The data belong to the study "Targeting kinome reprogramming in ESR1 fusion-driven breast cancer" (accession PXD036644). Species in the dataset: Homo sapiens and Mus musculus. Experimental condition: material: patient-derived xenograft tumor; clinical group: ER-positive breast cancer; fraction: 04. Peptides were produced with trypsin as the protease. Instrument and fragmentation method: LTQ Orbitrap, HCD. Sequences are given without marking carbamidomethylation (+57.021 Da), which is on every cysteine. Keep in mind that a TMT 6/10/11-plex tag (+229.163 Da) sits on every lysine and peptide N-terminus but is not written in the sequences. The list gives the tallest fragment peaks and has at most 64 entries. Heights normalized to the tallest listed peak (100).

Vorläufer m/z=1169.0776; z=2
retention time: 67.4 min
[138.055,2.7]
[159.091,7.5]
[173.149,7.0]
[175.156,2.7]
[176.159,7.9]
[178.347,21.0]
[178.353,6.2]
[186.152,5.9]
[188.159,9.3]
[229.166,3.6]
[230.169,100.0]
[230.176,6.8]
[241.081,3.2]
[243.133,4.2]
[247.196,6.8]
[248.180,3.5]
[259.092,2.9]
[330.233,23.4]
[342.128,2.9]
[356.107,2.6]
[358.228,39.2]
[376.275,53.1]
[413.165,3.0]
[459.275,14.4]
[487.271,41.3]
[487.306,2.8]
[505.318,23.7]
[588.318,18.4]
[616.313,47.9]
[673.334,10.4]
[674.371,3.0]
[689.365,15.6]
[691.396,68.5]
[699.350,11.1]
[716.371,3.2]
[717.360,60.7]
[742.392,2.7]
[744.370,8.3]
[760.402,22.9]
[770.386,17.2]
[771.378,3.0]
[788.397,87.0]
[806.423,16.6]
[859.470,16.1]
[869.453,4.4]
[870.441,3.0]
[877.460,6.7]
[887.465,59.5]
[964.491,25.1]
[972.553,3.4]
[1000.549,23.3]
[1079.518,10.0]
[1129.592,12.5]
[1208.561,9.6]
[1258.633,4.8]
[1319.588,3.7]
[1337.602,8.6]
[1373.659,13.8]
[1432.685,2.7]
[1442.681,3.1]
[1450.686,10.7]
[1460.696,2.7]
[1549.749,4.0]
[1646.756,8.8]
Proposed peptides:
1) QEETAVLEEDSADWEK 99%
PTMs: only the fixed ones
Molecular formula: C95[13C]8H159N21[15N]2O38
Calculated monoisotopic mass: 2336.1425 Da
Precursor error: -0.8 ppm
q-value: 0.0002
Organism: Homo sapiens
Neutral mass: 2336.141 Da
Identified fragments: {"376.275": "y1", "505.318": "y2", "691.396": "y3", "806.423": "y4", "877.460": "y5", "964.491": "y6", "1079.518": "y7", "1208.561": "y8", "1337.602": "y9", "1450.686": "y10", "1549.749": "y11", "358.228": "b1", "487.271": "b2", "616.313": "b3", "717.360": "b4", "788.397": "b5", "887.465": "b6", "1000.549": "b7", "1129.592": "b8", "1258.633": "b9", "1373.659": "b10", "1460.696": "b11", "1646.756": "b13", "487.306": "y2-H2O", "674.371": "y3-NH3", "1319.588": "y9-H2O", "1432.685": "y10-H2O", "699.350": "b4-H2O", "770.386": "b5-H2O", "771.378": "b5-NH3", "869.453": "b6-H2O", "870.441": "b6-NH3", "1442.681": "b11-H2O", "330.233": "a1", "459.275": "a2", "588.318": "a3", "689.365": "a4", "760.402": "a5", "859.470": "a6", "972.553": "a7", "241.081": "int EE-H2O", "243.133": "int LE", "259.092": "int EE", "159.091": "W immonium", "230.169": "whole tag"}